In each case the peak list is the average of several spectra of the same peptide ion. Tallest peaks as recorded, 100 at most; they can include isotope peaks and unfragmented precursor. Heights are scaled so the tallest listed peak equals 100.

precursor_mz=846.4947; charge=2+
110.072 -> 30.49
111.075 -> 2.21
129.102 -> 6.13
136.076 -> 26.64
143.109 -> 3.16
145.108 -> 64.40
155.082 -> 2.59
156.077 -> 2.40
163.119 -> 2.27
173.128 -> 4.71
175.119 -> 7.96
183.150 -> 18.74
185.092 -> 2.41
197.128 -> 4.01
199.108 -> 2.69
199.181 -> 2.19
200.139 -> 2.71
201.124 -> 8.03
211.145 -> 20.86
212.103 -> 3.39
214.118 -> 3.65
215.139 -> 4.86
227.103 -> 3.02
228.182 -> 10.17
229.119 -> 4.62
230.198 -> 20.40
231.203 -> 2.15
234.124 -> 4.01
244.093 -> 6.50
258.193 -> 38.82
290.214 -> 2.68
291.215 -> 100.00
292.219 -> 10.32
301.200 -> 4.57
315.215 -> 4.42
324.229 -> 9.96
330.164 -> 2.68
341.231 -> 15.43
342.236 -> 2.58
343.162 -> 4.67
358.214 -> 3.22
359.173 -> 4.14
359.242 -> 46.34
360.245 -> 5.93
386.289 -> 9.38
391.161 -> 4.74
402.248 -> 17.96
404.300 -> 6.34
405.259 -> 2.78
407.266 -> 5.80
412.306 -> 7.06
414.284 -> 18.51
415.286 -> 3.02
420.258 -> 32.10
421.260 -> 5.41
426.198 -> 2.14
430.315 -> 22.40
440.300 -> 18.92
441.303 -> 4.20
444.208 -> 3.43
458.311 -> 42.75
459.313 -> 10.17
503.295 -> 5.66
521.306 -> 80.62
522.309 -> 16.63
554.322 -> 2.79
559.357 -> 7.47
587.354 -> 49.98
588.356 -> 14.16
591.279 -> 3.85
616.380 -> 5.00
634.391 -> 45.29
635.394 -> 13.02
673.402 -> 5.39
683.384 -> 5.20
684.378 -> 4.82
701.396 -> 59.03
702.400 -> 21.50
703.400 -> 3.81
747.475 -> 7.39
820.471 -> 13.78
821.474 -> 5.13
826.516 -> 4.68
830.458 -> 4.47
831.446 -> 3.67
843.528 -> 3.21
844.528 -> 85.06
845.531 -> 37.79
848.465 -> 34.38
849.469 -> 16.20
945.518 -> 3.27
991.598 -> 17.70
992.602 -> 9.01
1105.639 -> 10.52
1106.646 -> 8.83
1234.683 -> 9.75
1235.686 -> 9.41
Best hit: (+144.10)-LTVENFPIITEK(+144.10) [very high]
Share of listed intensity explained: 86%
Cleavages seen: 11 of 11
Peak annotations:
291.215,y(1)
844.528,y(6)
521.306,y(3)
145.108,tag ion
701.396,b(5)
587.354,b(4)
359.242,b(2)
634.391,y(4)
458.311,b(3)
258.193,b(1)
845.531,y(6) iso1
848.465,b(6)
420.258,y(2)
430.315,a(3)
702.400,b(5) iso1
211.145,internal PI
230.198,a(1)
440.300,b(3)-H2O
183.150,internal PI-CO
402.248,y(2)-H2O
991.598,y(7)
522.309,y(3) iso1
849.469,b(6) iso1
341.231,b(2)-H2O
588.356,b(4) iso1
820.471,a(6)
635.394,y(4) iso1
1105.639,y(8)
292.219,y(1) iso1
459.313,b(3) iso1
324.229,internal PII
1234.683,y(9)
1235.686,y(9) iso1
992.602,y(7) iso1
1106.646,y(8) iso1
201.124,internal TV
559.357,a(4)
747.475,y(5)
244.093,internal EN
360.245,b(2) iso1
503.295,y(3)-H2O
421.260,y(2) iso1
673.402,a(5)
683.384,b(5)-H2O
821.474,a(6) iso1
616.380,y(4)-H2O
215.139,internal IT
391.161,internal ENF
173.128,internal TV-CO
826.516,y(6)-H2O
343.162,internal VEN
229.119,internal VE
830.458,b(6)-H2O
441.303,b(3)-H2O iso1
359.173,internal NFP
197.128,internal IT-H2O
703.400,b(5) iso2
831.446,b(6)-NH3
444.208,internal TVEN
945.518,b(7)
358.214,internal FPI
554.322,internal PIITE
330.164,internal TVE
342.236,b(2)-H2O iso1
231.203,a(1) iso1

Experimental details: The sample originates from Plasmodium falciparum. The experiment used HCD for fragmentation.